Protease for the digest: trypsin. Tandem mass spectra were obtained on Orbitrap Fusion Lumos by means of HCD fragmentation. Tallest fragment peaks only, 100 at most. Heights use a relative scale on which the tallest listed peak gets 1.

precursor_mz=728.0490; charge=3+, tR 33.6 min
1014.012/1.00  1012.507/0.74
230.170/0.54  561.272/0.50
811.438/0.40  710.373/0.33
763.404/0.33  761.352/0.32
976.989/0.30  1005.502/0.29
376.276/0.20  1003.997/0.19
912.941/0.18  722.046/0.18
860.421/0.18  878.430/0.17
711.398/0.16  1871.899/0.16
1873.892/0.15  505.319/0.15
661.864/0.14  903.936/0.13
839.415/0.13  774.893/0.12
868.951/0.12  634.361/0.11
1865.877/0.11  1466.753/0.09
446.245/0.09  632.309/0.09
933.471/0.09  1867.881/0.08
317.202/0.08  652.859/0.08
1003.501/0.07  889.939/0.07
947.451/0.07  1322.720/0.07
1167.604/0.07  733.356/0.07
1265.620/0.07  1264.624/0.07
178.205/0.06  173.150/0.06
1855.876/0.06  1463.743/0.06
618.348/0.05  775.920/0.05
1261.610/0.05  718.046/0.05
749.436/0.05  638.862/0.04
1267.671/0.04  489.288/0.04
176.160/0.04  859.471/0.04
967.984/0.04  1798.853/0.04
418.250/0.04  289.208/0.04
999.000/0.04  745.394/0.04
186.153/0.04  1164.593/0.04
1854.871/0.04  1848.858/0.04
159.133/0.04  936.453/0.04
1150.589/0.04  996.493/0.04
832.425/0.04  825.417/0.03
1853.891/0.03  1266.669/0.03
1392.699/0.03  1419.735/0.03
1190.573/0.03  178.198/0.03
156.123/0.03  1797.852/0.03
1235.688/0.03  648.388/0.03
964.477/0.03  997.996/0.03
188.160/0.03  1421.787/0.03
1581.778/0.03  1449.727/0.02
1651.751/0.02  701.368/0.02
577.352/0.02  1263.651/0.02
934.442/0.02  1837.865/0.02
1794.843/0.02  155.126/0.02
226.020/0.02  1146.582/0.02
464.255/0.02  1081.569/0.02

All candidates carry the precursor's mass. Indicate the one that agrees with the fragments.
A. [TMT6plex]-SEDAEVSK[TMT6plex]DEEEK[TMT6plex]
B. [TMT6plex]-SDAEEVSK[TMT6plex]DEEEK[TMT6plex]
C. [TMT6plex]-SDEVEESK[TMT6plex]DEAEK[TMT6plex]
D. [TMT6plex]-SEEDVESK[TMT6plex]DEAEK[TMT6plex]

Choose A, [TMT6plex]-SEDAEVSK[TMT6plex]DEEEK[TMT6plex].

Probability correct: 99%
Fragment ions:
ion	m/z
y1	376.276
y2	505.319
y3	634.361
y4	763.404
y5	878.430
y6	1235.688
y6++	618.348
y7	1322.720
y7++	661.864
y8	1421.787
y8++	711.398
y9++	775.920
y10++	811.438
y11++	868.951
y12++	933.471
b1	317.202
b2	446.245
b3	561.272
b4	632.309
b5	761.352
b6	860.421
b7	947.451
b8++	652.859
b9	1419.735
b9++	710.373
b10++	774.893
b11++	839.415
b12++	903.936
y4-H2O	745.394
b9-H2O++	701.368
a1	289.208
a2	418.250
a5	733.356
a6	832.425
parent-H2O+++	722.046
tag ion	230.170